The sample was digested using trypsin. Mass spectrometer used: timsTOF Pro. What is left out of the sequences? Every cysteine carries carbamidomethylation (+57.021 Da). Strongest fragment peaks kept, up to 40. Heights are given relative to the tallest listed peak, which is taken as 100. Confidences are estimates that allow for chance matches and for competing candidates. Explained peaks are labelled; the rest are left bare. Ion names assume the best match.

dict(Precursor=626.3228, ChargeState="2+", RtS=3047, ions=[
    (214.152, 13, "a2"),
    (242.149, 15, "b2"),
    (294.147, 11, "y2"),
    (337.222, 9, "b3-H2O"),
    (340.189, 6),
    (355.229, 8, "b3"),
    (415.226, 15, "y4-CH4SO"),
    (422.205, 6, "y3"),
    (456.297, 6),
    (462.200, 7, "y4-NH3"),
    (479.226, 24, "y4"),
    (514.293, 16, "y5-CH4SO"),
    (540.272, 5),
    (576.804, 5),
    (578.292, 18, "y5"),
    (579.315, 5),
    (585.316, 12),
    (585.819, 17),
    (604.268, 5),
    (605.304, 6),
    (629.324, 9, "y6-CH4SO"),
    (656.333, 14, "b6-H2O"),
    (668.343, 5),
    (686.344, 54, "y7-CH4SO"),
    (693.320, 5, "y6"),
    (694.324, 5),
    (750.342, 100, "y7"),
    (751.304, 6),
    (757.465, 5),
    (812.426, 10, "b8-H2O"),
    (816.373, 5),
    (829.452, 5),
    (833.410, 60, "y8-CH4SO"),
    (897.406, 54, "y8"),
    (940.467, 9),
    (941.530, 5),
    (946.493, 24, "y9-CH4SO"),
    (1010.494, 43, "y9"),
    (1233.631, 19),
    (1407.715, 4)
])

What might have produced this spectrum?
QLLFGDVGQM[+15.9949]K
ID confidence: near certain, 99%

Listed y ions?
y2, y3, y4, y5, y6, y7, y8 and y9.

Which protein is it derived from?
Fibrinogen alpha chain (fga, A0A6P6JKQ0, Carassius auratus), residues 244 to 254; the same sequence is also encoded elsewhere (other genes: 7).

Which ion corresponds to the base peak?
That peak, m/z 750.342, is y7: the last 7 residues (GDVGQMK), charge 1+.

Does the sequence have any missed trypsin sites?
Count: 0.